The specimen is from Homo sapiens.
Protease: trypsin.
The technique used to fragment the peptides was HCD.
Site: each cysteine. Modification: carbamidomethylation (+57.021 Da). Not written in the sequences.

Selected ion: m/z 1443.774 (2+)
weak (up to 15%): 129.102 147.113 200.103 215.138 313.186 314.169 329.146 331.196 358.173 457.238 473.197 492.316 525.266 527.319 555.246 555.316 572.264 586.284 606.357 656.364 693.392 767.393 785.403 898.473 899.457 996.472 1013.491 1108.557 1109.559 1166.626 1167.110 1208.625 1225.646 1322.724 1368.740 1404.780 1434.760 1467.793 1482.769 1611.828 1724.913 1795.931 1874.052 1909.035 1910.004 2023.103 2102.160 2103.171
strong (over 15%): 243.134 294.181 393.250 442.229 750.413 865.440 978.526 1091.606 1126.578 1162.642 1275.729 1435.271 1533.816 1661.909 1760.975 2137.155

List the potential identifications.
LEAQLTENNIVKEELALLDGSNVVFK, very strong, 99%

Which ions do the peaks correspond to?
y1 at 147.113; y2 at 294.181; y3 at 393.250; y4 at 492.316; y5 at 606.357; y6 at 693.392; y7 at 750.413; y8 at 865.440; y9 at 978.526; y10 at 1091.606; y11 at 1162.642; y12 at 1275.729; y13 at 1404.780; y14 at 1533.816; y15 at 1661.909; y16 at 1760.975; y17 at 1874.052; y19 at 2102.160; y21 2+ at 1166.626; y24 2+ at 1322.724; b2 at 243.134; b3 at 314.169; b4 at 442.229; b5 at 555.316; b6 at 656.364; b7 at 785.403; b8 at 899.457; b9 at 1013.491; b10 at 1126.578; b11 at 1225.646; b13 at 1482.769; b14 at 1611.828; b15 at 1724.913; b16 at 1795.931; b16 2+ at 898.473; b17 at 1909.035; b19 at 2137.155; y1-H2O at 129.102; b7-H2O at 767.393; b9-NH3 at 996.472; b10-H2O at 1108.557; b10-NH3 at 1109.559; b11-NH3 at 1208.625; a2 at 215.138; a5 at 527.319; precursor-H2O 2+ at 1434.760; precursor-NH3 2+ at 1435.271; internal-AQ at 200.103; internal-AQL at 313.186; internal-EAQ at 329.146; internal-GSNV at 358.173; y19 M+1 at 2103.171

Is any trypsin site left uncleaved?
Number missed: 1, directly after K12.

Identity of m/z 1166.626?
For m/z 1166.626, the assignment is y21 2+: the last 21 residues (TENNIVKEELALLDGSNVVFK), charge 2+.

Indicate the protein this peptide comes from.
Prefoldin subunit 6 (PFDN6, O15212), residues 33 to 58.